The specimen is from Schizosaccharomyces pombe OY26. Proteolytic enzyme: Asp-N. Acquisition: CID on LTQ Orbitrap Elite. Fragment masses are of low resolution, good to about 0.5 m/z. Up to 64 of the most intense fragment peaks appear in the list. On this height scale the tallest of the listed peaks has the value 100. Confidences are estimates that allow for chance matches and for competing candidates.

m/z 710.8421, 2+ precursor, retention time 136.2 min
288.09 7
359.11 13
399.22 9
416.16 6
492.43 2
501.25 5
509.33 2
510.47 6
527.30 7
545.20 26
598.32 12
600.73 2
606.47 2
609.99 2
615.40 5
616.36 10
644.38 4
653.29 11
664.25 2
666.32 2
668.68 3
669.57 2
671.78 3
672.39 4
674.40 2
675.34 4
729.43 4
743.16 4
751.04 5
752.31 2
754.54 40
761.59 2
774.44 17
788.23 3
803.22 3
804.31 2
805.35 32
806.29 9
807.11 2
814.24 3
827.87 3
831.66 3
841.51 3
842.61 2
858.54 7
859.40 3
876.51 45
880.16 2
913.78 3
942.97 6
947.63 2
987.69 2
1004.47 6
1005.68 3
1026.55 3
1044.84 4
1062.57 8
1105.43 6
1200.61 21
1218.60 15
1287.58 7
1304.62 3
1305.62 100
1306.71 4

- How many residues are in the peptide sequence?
  It contains 13 residues.

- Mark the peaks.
  y6 at 616.36, y7 +L at 729.43, y8 +F at 876.51, y10 +GE at 1062.57, b2 +(+42.01)-MN at 288.09, b3 +A at 359.11, b4 +G at 416.16, b5 +E at 545.20, b7 +FL at 805.35, b9 +AQ at 1004.47, b10 +T at 1105.43, b11 +L at 1218.60, b12 +S at 1305.62, y6-H2O at 598.32, b6-NH3 at 675.34, b11-H2O at 1200.61, b12-H2O at 1287.58, a6 at 664.25, b4-NH3 or y4-H2O at 399.22, b7 isotope at 806.29, b12 isotope at 1306.71

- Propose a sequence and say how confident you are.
    (+42.01)-MNAGEFLAQTLSP 99%

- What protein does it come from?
  Importin subunit beta-1 (kap95, O13864), residues 1 to 13.

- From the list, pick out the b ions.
  b2, b3, b4, b5, b7, b9, b10, b11 and b12.

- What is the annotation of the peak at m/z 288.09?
  At m/z 288.09: b2, corresponding to the first 2 residues (MN), charge 1+.

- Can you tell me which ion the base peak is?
  m/z 1305.62 corresponds to b12, i.e. the first 12 residues (MNAGEFLAQTLS), charge 1+.